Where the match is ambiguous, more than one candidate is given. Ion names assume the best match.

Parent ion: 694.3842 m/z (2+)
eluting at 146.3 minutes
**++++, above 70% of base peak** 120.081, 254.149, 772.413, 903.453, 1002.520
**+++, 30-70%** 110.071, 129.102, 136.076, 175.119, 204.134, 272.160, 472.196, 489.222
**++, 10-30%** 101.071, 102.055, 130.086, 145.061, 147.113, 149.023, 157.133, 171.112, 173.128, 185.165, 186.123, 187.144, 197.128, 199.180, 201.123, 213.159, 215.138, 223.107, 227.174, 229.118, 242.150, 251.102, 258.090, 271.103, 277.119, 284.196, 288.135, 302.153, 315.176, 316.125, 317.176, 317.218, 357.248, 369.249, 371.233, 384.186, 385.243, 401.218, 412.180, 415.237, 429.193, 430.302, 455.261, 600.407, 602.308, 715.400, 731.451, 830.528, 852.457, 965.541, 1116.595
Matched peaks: 175.119 [y1 +R], 489.222 [y4 +PC[+57.0215]G], 602.308 [y5 +L], 772.413 [y7 +GL], 903.453 [y8 +M], 1002.520 [y9 +V], 272.160 [b3 +ASL], 385.243 [b4 +I], 472.196 [y4-17], 254.149 [b3-18], 357.248 [a4], 284.196 [internal GLL], 302.153 [internal MGL], 401.218 [internal IVMG], 415.237 [internal MGLL]
Suggested sequence: ASLIVMGLLPC[+57.0215]GR via the M+1 peak
Reliability: 0.85
PTMs: carbamidomethylation on C11; Formula: C60H107N17O16S2; Calculated mass: 1385.7523 Da; Cleavages seen: 7 of 12

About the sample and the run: Species of origin: Schistosoma mansoni. Recorded for this sample: material: male posterior third (back end); time: adult, 45 days after mouse infection; sex: male. For digestion, trypsin was used.